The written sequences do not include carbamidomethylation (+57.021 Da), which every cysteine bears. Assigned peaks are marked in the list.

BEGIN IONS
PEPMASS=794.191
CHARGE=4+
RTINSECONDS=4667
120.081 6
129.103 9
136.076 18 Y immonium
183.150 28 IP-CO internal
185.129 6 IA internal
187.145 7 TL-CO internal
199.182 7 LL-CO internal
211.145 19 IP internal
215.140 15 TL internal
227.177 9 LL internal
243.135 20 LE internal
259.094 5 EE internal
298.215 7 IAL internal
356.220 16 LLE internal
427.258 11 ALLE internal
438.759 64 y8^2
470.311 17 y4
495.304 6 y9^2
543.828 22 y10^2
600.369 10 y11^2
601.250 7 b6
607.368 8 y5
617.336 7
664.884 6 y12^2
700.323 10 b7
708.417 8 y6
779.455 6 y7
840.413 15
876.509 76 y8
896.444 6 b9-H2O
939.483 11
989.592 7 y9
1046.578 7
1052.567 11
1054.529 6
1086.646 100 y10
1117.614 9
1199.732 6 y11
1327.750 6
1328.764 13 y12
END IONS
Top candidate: GGVEEEVTLSAYVTIALLEIPLPATHPVVR (prob. 90%)
Modifications: none | Theoretical neutral mass: 3172.7384 Da | Cleavages seen: 11 of 29 | Residues whose order the peaks leave open: G1-E6, T8-L18, P27-R30
Likely also present: VPTANLEDVLPLAEEINTILSK [z=3] - b8 840.413, b9 939.483, y9 1046.578, b10 1052.567, y10 1117.614, y12 1327.750

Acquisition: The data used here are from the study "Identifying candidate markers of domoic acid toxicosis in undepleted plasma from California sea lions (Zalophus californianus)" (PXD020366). Taxon: Zalophus californianus. Conditions of this sample: material: plasma, undepleted. Peptides were produced with trypsin as the protease. The mass spectrometer used for acquisition was Orbitrap Fusion Lumos.